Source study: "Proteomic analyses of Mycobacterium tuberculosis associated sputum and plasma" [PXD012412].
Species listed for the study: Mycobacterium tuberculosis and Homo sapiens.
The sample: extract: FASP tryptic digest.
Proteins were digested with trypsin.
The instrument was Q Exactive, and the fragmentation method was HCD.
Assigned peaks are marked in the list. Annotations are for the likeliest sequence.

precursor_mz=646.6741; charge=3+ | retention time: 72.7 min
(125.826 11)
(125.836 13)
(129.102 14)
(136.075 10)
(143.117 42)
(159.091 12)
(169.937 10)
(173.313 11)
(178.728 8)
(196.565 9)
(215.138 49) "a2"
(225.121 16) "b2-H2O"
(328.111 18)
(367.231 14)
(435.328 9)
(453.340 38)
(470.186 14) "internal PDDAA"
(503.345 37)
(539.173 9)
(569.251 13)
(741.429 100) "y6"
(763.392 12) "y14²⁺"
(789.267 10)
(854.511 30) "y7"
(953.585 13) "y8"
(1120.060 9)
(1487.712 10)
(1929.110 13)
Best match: ELGICPDDAAVIPIKNNR (possible)